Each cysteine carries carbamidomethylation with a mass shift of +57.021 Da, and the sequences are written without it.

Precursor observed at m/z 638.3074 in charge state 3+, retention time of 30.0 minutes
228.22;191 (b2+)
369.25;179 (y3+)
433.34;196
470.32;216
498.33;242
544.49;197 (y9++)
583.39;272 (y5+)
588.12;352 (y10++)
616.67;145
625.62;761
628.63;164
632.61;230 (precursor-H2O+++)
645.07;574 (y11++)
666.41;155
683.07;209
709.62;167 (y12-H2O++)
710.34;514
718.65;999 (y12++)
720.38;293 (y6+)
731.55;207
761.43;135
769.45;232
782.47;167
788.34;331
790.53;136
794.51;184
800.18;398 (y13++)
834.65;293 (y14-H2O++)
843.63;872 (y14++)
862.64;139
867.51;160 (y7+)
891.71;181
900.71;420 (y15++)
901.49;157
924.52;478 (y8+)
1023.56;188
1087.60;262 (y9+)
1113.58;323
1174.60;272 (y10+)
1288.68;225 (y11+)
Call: LNSYFNSYGFHTIHGR (prob. 99%)
PTMs: none | Matched intensity: 58% | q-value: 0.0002 | Precursor neutral mass: 1911.900 Da | Order not fixed by the main ion series: T12-I13, H14-R16

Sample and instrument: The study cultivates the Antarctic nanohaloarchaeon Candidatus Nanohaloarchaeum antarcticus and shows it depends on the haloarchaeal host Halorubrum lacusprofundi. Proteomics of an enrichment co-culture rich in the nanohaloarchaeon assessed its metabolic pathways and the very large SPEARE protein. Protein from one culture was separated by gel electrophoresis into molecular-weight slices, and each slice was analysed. Experimental condition: run type: fraction series; organism: Candidatus Nanohaloarchaeum antarcticus with Halorubrum lacusprofundi (enrichment co-culture); material: cells (whole cell protein extract); extract: SDS-PAGE gel slice, in-gel trypsin digest; fraction: gel slice below 52 kDa. The peptides result from digestion with trypsin. The experiment used Orbitrap Fusion Lumos as its mass spectrometer. Fragments were measured at unit resolution, so match them within 0.5 m/z.